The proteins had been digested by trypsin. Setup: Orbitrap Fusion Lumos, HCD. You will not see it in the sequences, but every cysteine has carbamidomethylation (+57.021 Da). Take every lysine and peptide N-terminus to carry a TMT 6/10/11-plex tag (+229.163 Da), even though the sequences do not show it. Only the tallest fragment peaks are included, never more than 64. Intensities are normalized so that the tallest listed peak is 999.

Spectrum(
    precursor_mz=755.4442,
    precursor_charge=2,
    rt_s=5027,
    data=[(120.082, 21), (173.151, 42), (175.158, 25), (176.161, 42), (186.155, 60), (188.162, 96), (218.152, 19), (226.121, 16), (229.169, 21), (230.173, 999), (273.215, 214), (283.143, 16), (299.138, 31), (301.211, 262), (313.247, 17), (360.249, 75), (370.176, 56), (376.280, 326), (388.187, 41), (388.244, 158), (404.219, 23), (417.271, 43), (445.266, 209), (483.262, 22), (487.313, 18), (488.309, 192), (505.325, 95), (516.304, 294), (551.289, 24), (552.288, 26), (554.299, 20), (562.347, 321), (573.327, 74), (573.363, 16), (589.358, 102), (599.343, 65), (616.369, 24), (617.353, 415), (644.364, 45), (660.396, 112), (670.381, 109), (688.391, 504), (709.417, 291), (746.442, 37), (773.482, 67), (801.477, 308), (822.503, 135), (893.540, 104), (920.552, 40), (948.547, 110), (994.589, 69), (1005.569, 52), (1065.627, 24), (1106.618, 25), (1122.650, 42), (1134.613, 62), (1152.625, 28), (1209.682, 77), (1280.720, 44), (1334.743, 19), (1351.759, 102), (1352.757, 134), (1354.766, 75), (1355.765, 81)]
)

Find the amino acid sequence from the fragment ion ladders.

Neutral mass 1508.874 Da (precursor m/z 755.4442, 2+).

y ions read from the C-terminal end; the starting point is water plus a proton (19.018):
y1 376.280: +357.262 = K(+229.16)
y2 505.325: +129.045 = E
y3 562.347: +57.022 = G
y4 709.417: +147.070 = F
y5 822.503: +113.086 = L/I
y6 893.540: +71.037 = A
y7 994.589: +101.049 = T
y8 1065.627: +71.038 = A
y9 1122.650: +57.023 = G
y10 1209.682: +87.032 = S
Intact peptide (MH+) less the final y ion: 300.20 = A with the terminal +229.16

Here is the b series, read from the N-terminus and starting from a proton (1.007):
b1 301.211: +300.204 = A with the terminal +229.16
b2 388.244: +87.033 = S
b3 445.266: +57.022 = G
b4 516.304: +71.038 = A
b5 617.353: +101.049 = T
b6 688.391: +71.038 = A
b7 801.477: +113.086 = L/I
b8 948.547: +147.070 = F
b9 1005.569: +57.022 = G
b10 1134.613: +129.044 = E
What remains between the final b ion and the whole peptide (MH+, less water)? 357.26 = K(+229.16)

The matched sequence, ASGATALFGEK, has a theoretical mass of 1508.860 Da. Caveat: nothing in these steps tells L from I.

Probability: 0.99
Assigned peaks: 376.280 y1 | 505.325 y2 | 562.347 y3 | 709.417 y4 | 822.503 y5 | 893.540 y6 | 994.589 y7 | 1065.627 y8 | 1122.650 y9 | 1209.682 y10 | 301.211 b1 | 388.244 b2 | 445.266 b3 | 516.304 b4 | 617.353 b5 | 688.391 b6 | 801.477 b7 | 948.547 b8 | 1005.569 b9 | 1134.613 b10 | 487.313 y2-18 | 599.343 b5-18 | 670.381 b6-18 | 273.215 a1 | 360.249 a2 | 417.271 a3 | 488.309 a4 | 589.358 a5 | 660.396 a6 | 773.482 a7 | 920.552 a8 | 1106.618 a10 | 746.442 parent-18(2+) | 120.082 Imm-F | 230.173 tag ion